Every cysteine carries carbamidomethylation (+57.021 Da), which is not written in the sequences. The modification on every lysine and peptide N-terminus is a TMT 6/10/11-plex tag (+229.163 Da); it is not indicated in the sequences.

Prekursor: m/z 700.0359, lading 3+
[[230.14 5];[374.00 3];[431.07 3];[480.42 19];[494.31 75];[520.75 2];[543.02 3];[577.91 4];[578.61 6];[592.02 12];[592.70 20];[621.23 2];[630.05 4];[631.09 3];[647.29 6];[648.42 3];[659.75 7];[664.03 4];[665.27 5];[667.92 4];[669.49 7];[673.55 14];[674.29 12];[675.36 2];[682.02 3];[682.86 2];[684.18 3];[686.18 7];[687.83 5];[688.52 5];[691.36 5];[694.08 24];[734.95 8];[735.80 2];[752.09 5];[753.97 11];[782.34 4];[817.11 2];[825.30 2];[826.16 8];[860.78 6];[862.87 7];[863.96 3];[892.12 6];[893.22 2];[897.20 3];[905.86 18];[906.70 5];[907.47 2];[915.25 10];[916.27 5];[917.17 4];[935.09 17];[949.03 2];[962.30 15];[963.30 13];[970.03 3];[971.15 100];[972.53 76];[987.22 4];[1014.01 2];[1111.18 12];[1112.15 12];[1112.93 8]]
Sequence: GSGAQKPVYCGSCLR (confidence 0.99)
Elemental formula: C83[13C]8H150N24[15N]2O26S2 | Monoisotopic mass: 2097.0865 Da | Precursor mass error: -0.3 ppm | Intensity explained: 36% | Bond coverage: 9 of 14 | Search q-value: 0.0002 | Protein: A-kinase anchor protein 9 (Akap9, Q70FJ1) | Residues: 1355-1369 | Organism: Mus musculus
Marked peaks:
b2	374.00
b6^2+	494.31
y5	592.02
b8^2+	592.70
b5	630.05
b9^2+	673.55
prec-18^3+	694.08
y6	752.09
b10^2+	753.97
b11^2+	782.34
y13^2+	862.87
b13^2+	905.86
y7	915.25
y7 iso1	916.27
b14^2+	962.30
y9	1111.18

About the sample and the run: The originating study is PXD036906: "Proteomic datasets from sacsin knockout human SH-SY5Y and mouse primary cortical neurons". Taxon: Mus musculus. Proteolysis: trypsin. The technique used to fragment the peptides was CID. Low-resolution MS/MS; allow 0.5 m/z on fragment masses.